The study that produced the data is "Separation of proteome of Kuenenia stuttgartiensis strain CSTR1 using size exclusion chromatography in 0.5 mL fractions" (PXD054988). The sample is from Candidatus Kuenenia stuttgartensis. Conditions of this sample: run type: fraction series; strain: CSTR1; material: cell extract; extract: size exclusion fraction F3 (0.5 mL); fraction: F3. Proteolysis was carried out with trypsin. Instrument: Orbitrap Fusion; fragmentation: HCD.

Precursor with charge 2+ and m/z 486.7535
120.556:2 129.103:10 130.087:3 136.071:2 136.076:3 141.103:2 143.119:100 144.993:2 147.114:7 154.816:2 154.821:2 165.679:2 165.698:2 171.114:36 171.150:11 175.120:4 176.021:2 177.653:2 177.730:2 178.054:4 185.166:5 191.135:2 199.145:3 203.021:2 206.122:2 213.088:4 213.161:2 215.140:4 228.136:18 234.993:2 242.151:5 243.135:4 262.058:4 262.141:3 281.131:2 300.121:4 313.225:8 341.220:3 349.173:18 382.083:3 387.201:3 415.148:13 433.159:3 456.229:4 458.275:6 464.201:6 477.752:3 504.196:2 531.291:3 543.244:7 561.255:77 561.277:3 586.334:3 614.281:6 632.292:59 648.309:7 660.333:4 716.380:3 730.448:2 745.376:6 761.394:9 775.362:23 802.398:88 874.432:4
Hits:
* AVGIAPDSDK 0.99
Mods: none; Chemical formula: C41H69N11O16; Mass error: +0.1 ppm; Intensity explained: 75%; Protein: Glutamate synthase (NADPH) large chain (KsCSTR_24380, Q1Q3W5); Location: 85-94; Taxon: Kuenenia stuttgartiensis; Observed mass: 971.492 Da; Peptide ends: one end was not made by the enzyme; Stretches of unproven order: A1-V2
Peak labels:
| m/z | ion |
|---|---|
| 129.103 | y1-H2O |
| 130.087 | y1-NH3 |
| 143.119 | a2 |
| 147.114 | y1 |
| 171.114 | b2 |
| 213.088 | PD internal |
| 228.136 | b3 |
| 242.151 | GIA internal |
| 262.141 | y2 |
| 281.131 | y5++ |
| 300.121 | PDS internal |
| 313.225 | a4 |
| 341.220 | b4 |
| 349.173 | y3 |
| 415.148 | PDSD internal |
| 464.201 | y4 |
| 477.752 | parent-H2O++ |
| 543.244 | y5-H2O |
| 561.255 | y5 |
| 614.281 | y6-H2O |
| 632.292 | y6 |
| 745.376 | y7 |
| 802.398 | y8 |